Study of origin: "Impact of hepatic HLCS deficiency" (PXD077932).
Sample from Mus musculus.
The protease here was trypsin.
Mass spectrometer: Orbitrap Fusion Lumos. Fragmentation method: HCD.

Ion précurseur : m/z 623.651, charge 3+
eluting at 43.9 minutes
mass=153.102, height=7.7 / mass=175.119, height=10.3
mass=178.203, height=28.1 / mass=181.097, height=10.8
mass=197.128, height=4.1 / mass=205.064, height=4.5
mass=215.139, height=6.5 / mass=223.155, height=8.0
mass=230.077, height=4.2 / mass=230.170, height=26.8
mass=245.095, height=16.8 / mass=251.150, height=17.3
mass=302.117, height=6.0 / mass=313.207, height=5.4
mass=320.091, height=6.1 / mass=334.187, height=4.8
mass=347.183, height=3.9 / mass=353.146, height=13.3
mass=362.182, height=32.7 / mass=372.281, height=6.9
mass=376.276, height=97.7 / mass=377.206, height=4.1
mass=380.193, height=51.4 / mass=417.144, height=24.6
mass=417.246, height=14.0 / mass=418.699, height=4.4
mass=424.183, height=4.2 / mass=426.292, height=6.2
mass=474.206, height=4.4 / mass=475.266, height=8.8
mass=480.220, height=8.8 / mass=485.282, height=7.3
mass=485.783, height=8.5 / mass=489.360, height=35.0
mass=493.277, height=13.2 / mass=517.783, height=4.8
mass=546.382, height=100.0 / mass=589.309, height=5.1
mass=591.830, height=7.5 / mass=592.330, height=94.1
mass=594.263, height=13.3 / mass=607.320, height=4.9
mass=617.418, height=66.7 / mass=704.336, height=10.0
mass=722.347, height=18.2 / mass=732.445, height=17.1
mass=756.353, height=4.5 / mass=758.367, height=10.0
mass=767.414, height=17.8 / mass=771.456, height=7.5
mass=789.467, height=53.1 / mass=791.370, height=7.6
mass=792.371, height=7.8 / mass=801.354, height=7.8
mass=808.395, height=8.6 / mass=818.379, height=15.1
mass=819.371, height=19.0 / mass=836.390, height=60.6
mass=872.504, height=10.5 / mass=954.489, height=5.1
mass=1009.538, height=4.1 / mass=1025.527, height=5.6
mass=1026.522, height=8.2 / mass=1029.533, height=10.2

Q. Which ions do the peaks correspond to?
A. 376.276 is y1 +K(tmt), 489.360 is y2 +L, 546.382 is y3 +G, 617.418 is y4 +A, 732.445 is y5 +D, 789.467 is y6 +G, 380.193 is b3 +ELH, 493.277 is b4 +L, 607.320 is b5 +N, 722.347 is b6 +D, 836.390 is b7 +N, 418.699 is b7++, 771.456 is y6-H2O, 872.504 is y7-CH4SO, 362.182 is b3-H2O, 475.266 is b4-H2O, 589.309 is b5-H2O, 704.336 is b6-H2O, 818.379 is b7-H2O, 819.371 is b7-NH3, 215.139 is a2, 808.395 is a7, 205.064 is int(M(ox)G), 223.155 is int(LH-CO), 230.077 is int(ND), 245.095 is int(PM(ox)), 251.150 is int(LH), 302.117 is int(PM(ox)G), 320.091 is int(M(ox)GD), 417.144 is int(PM(ox)GD), 480.220 is int(HLND), 230.170 is tag ion

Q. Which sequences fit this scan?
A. ELHLNDNPM(ox)GDAGLK(tmt) (prob. 95%)

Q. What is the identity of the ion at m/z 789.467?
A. The peak at m/z 789.467 belongs to y6, i.e. the last 6 residues (GDAGLK), charge 1+.

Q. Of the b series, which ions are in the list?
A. b3, b4, b5, b6 and b7.

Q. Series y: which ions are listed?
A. y1, y2, y3, y4, y5 and y6.